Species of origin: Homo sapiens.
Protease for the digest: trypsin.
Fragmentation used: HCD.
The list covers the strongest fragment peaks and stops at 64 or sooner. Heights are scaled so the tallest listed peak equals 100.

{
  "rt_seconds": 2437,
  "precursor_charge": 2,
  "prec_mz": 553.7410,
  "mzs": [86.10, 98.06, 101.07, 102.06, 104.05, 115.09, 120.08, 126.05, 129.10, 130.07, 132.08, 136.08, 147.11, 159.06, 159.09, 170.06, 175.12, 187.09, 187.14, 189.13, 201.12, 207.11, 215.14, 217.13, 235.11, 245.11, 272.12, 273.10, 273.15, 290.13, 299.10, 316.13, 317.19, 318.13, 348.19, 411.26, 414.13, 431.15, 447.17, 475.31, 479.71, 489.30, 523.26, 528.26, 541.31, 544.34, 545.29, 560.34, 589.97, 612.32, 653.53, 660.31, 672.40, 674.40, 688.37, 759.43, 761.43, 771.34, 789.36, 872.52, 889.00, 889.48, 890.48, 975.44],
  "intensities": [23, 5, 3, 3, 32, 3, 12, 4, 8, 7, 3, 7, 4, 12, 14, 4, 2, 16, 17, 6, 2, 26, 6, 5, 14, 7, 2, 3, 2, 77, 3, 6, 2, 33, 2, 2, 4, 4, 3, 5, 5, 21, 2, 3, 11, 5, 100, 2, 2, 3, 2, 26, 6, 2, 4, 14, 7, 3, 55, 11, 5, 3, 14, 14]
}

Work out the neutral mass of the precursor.
Using (m/z − 1.00728) × 2, the mass is 1105.467 Da.

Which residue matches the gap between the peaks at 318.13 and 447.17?
The spacing comes out at 129.04. That corresponds to glutamate (E), residue mass 129.04.

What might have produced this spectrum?
1. MWEDPMGAR[Methyl] [99%]

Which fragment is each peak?
imm E: 102.06
imm M: 104.05
imm W: 159.09
y1: 189.13
y5^2+: 273.15
a2: 290.13
int(WE): 316.13
y3: 317.19
b2: 318.13
int(WED): 431.15
b3: 447.17
y8-NH3^2+: 479.71
y5-NH3: 528.26
y5: 545.29
y6: 660.31
y7-H2O: 771.34
y7: 789.36
y8: 975.44
Probably mixed in: SFLSQGQVLK (2+), giving y1 147.11, b2 235.11, b3 348.19, y5 544.34, y6 672.40, y7 759.43, y8 872.52